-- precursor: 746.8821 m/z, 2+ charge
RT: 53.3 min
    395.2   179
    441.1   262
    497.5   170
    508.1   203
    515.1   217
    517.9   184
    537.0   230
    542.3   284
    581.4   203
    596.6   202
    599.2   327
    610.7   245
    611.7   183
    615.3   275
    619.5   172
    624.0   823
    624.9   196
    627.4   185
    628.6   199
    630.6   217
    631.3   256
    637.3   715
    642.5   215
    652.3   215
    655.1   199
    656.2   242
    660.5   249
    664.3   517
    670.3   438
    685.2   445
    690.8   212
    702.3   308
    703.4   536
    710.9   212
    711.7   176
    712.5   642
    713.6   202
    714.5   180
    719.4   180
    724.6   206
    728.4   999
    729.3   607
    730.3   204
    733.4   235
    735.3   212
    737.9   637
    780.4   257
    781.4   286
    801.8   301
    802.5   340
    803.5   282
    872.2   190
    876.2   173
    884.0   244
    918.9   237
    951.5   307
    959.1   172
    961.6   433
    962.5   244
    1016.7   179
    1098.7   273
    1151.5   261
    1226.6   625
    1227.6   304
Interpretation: LVEAEGIEQEKTF - almost certain
Molecular formula: C66H105N15O24
Calculated monoisotopic mass: 1491.7457 Da
Precursor error: +2.6 ppm
Share of listed intensity explained: 27%
Cleavages seen: 8 of 12
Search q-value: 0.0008
Protein: Pregnancy zone protein (PZP, P20742)
Location: 910-922
Protein's organism: Homo sapiens
Order not fixed by the main ion series: L1-E3, A4-E5, Q9-E10
Fragment assignments: 395.2 [y3 or b4-18], 542.3 [b5], 581.4 [b6-18], 599.2 [b6], 652.3 [y5], 664.3 [b12(2+)], 712.5 [b7], 713.6 [b7+i], 737.9 [prec-18(2+)], 781.4 [y6], 951.5 [y8], 1098.7 [b10], 1151.5 [y10], 1226.6 [b11], 1227.6 [b11+i]

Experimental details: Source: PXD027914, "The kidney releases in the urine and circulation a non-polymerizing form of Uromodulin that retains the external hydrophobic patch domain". Origin (species): Homo sapiens. Experimental condition: method: Orbitrap Fusion Lumos, chymotrypsin digest, CID. The digesting enzyme was chymotrypsin. Fragmented using CID. Fragment m/z values are accurate only to about 0.5.